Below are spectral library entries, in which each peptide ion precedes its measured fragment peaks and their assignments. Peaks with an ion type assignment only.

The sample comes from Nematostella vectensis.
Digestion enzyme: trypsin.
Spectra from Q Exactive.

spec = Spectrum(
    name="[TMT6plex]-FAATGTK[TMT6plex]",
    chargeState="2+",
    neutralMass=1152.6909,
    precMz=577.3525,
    productMz=[120.081,230.169,349.242,376.274,377.237,448.275,477.321,519.310,534.342,620.355,635.390,706.425,777.464,778.423],
    y=[32,999,61,162,99,93,24,48,55,29,72,71,83,43],
    label=["imm. F","whole tag","a1","y1","b1","b2","y2","b3","y3","b4","y4","y5","y6","b6"]
)
Probability correct: 99%

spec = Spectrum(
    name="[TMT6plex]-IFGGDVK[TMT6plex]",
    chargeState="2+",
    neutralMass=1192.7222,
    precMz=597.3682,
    productMz=[120.081,230.169,315.258,343.253,376.274,462.326,475.342,490.320,590.368,604.363,704.411,719.389,818.456,851.479],
    y=[28,999,128,168,283,37,449,138,67,52,175,436,99,149],
    label=["imm. F","whole tag","a1","b1","y1","a2","y2","b2","y3","b4","y5","b5","b6","y6"]
)
Probability correct: 99%

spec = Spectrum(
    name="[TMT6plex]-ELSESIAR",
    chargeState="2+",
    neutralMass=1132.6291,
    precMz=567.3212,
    productMz=[112.087,158.092,175.118,229.128,230.169,331.216,359.211,446.270,472.294,660.373,662.344,688.367,747.404,757.387,775.397,860.486,870.474,888.483,959.524],
    y=[181,258,999,220,565,167,315,307,147,72,126,364,78,238,744,83,106,213,141],
    label=["imm. R-NH3","y1-NH3","y1","y2-NH3","whole tag","a1","b1","y4","b2","a4","y6","b4","a5","b5-H2O","b5","a6","b6-H2O","b6","b7"]
)
Probability correct: 99%

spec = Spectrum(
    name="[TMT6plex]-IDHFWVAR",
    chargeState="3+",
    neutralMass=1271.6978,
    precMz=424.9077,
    productMz=[110.071,112.087,120.081,158.092,159.091,175.118,229.129,230.169,246.155,258.159,286.154,306.159,315.258,328.197,334.153,343.254,345.223,458.280,514.276,531.302,567.343,577.328,595.338,678.370,742.407],
    y=[919,30,999,94,196,375,102,171,100,90,44,62,55,45,79,101,337,959,46,470,293,88,494,158,32],
    label=["imm. H","imm. R-NH3","imm. F","y1-NH3","imm. W","y1","y2-NH3","whole tag","y2","internal WV-CO","internal WV","internal FW-CO","a1","y3-NH3","internal FW","b1","y3","b2","b6(2+)","y4","a3","b3-H2O","b3","y5","b4"]
)
Probability correct: 99%